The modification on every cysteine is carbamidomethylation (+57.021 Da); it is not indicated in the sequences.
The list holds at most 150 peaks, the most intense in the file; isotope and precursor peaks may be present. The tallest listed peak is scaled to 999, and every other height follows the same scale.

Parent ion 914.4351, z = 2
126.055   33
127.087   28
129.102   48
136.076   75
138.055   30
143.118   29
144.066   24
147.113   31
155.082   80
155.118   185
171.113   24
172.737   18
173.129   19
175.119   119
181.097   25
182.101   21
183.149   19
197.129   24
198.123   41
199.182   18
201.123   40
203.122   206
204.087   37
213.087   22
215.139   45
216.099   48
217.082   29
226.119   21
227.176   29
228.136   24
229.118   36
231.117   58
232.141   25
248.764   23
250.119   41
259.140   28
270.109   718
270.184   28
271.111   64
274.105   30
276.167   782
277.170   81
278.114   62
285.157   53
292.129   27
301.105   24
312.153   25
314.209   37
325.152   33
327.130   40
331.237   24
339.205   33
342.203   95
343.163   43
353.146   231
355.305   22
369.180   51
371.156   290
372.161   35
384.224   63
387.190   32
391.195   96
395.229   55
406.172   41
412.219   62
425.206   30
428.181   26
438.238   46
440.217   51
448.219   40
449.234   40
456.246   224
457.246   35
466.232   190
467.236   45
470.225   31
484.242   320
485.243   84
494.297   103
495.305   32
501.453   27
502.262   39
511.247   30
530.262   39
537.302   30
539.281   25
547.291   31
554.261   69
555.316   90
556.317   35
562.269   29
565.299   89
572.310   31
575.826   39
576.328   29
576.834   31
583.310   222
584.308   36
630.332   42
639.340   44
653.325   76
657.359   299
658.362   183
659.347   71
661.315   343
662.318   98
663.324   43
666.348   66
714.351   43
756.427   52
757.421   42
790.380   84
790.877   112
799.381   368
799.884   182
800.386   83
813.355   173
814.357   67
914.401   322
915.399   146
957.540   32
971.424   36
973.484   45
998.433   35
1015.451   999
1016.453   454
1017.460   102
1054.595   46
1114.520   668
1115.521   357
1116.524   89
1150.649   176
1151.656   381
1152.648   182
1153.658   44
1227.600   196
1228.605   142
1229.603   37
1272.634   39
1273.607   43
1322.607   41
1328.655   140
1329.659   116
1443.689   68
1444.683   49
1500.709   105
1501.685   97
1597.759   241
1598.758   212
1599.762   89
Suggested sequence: VMPGDTLVTTCVYDTR (0.99)
Modifications: only the fixed ones
Molecular formula: C77H126N20O27S2
Precursor error: +0.8 ppm
Explained intensity: 59%
Bonds covered: 13 of 15
Peak identities: int PG-CO 127.087, Y immonium 136.076, int PG 155.082, int VT-CO 173.129, y1 175.119, int TL-H2O 197.129, int VT 201.123, a2 203.122, int TL 215.139, int DT 217.082, b2 231.117, y2-NH3 259.140, int PGD 270.109, int PGD M+1 271.111, int GDT 274.105, y2 276.167, y2 M+1 277.170, int TLV 314.209, int PGDT 371.156, int PGDT M+1 372.161, int GDTL 387.190, y3 391.195, int PGDTL 484.242, int PGDTL M+1 485.243, y4 554.261, int PGDTLV 583.310, int PGDTLV M+1 584.308, y5 653.325, b7 714.351, y14-H2O²⁺ 790.380, y14-NH3²⁺ 790.877, y14²⁺ 799.381, y14²⁺ M+1 799.884, y14²⁺ M+2 800.386, y6 813.355, y6 M+1 814.357, y8-NH3 998.433, y8 1015.451, y8 M+1 1016.453, y8 M+2 1017.460, y9 1114.520, y9 M+1 1115.521, y9 M+2 1116.524, y10 1227.600, y10 M+1 1228.605, y10 M+2 1229.603, y11 1328.655, y11 M+1 1329.659, y12 1443.689, y12 M+1 1444.683, y13 1500.709, y14 1597.759, y14 M+1 1598.758, y14 M+2 1599.762

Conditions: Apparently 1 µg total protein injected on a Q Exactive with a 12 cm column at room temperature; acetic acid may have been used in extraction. Proteolysis: trypsin. Fragmentation by HCD.